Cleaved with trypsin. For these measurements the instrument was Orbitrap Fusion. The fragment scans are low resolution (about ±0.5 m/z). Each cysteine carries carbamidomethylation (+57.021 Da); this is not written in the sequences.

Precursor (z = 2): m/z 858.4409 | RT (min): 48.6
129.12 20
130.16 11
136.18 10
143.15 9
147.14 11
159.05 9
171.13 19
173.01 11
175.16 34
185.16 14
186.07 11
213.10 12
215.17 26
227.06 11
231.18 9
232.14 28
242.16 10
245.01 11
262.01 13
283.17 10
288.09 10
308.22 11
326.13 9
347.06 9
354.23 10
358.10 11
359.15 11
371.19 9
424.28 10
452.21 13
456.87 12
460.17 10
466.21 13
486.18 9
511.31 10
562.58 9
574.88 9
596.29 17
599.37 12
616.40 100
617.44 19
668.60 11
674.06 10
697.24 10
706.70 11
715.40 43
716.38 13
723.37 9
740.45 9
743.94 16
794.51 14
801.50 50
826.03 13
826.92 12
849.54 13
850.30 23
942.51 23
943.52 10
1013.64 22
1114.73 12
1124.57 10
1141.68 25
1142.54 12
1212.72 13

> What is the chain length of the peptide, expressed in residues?
Number of residues: 16.

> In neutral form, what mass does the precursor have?
Multiplying (m/z − 1.00728) by 2 gives a neutral mass of 1714.867 Da.

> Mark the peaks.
[(175.16, "y1 +R"), (616.40, "y6"), (715.40, "y7 +V"), (942.51, "y9 +NL"), (1013.64, "y10 +A"), (1141.68, "y11 +Q"), (1212.72, "y12 +A"), (599.37, "y6-NH3"), (326.13, "b3-H2O"), (486.18, "b4-H2O"), (215.17, "a2"), (849.54, "prec-H2O 2+"), (617.44, "y6 iso1"), (716.38, "y7 iso1"), (943.52, "y9 iso1"), (1142.54, "y11 iso1")]

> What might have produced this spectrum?
EITCAQANLVPATATR
Certainty: 98%
Competing matches: none in contention

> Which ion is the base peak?
The signal at m/z 616.40 corresponds to y6, namely the last 6 residues (PATATR), charge 1+.

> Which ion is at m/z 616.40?
The peak at m/z 616.40 belongs to y6, i.e. the last 6 residues (PATATR), charge 1+.